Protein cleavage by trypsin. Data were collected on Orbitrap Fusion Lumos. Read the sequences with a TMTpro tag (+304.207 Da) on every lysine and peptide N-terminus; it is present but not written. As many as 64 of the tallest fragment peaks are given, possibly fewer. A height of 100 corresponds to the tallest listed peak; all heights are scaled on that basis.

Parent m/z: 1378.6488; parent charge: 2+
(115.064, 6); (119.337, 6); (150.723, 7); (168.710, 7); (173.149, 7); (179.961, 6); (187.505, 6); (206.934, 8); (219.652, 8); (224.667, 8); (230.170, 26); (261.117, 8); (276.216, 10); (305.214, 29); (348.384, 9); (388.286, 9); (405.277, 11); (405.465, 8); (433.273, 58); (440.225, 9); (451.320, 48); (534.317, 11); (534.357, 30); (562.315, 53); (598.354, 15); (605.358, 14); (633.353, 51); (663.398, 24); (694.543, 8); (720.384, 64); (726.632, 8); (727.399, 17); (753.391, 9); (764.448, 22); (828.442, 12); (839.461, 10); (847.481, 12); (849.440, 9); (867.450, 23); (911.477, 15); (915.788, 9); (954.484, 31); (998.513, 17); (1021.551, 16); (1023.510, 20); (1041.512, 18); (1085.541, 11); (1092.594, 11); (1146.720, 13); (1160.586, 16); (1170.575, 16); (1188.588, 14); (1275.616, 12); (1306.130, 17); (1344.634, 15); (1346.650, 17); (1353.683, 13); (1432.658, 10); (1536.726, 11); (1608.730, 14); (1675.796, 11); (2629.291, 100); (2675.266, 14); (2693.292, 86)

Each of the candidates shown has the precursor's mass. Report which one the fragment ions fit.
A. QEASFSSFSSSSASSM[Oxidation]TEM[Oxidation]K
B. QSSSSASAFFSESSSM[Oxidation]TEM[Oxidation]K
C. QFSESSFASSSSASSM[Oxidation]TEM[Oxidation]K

Candidate A, QEASFSSFSSSSASSM[Oxidation]TEM[Oxidation]K. Number of matched b and y ions: 13 for A, 5 for B and 8 for C.

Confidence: 99%
Fragment ions:
* 451.320 = y1
* 598.354 = y2
* 727.399 = y3
* 828.442 = y4
* 433.273 = b1
* 562.315 = b2
* 633.353 = b3
* 720.384 = b4
* 867.450 = b5
* 954.484 = b6
* 1041.512 = b7
* 1188.588 = b8
* 1275.616 = b9
* 534.357 = y2-64
* 663.398 = y3-64
* 764.448 = y4-64
* 911.477 = y5-64
* 998.513 = y6-64
* 1085.541 = y7-64
* 849.440 = b5-18
* 1023.510 = b7-18
* 1170.575 = b8-18
* 1344.634 = b10-18
* 1432.658 = b11-17
* 405.277 = a1
* 534.317 = a2
* 605.358 = a3
* 839.461 = a5
* 1160.586 = a8
* 1346.650 = precursor-64^2+
* 305.214 = cleaved tag